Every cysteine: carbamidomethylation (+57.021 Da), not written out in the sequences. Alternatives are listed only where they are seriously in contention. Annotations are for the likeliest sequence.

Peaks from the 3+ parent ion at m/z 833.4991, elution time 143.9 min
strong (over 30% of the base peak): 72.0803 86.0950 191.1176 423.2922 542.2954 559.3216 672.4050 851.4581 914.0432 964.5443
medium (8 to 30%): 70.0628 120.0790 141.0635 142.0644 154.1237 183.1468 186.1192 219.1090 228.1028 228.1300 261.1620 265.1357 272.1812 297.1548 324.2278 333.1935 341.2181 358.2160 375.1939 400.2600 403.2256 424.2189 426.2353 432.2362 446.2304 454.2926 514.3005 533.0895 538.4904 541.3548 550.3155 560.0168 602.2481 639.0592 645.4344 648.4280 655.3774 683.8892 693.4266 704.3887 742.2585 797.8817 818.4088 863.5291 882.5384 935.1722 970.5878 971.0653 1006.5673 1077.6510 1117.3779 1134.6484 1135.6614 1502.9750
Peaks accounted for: 704.3887 -> y6, 851.4581 -> y7, 426.2353 -> y7^2, 964.5443 -> y8, 1077.6510 -> y9, 1134.6484 -> y10, 914.0432 -> y17^2, 970.5878 -> y18^2, 219.1090 -> b2, 559.3216 -> b5, 672.4050 -> b6, 882.5384 -> b8, 542.2954 -> b5-NH3, 655.3774 -> b6-NH3, 191.1176 -> a2, 324.2278 -> int(LIP), 341.2181 -> int(LNL), 423.2922 -> int(PLLV), 70.0628 -> imm P, 72.0803 -> imm V, 86.0950 -> imm L/I, 120.0790 -> imm F, 1135.6614 -> y10 isotope
Proposed peptide: AFLNLIPLLVGNVGLIFTKGDLK[Carbamyl] (prob. 0.35); AFLNLIPLLVGNVGLIFTK[Carbamyl]GDLK (prob. 0.05); something else (prob. 0.60)

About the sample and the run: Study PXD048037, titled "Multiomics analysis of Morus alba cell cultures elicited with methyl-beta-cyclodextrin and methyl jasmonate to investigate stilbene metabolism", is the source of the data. Sampled organism(s): Morus alba. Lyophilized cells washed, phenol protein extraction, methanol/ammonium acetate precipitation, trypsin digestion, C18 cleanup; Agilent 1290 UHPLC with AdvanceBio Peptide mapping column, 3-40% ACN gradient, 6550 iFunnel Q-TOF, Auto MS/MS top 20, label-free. The sample: material: suspension culture cells; extract: total protein, phenol extraction, tryptic digest. Proteins were digested with trypsin. Instrument used: 6550 iFunnel Q-TOF LC/MS. Fragmentation used: CID.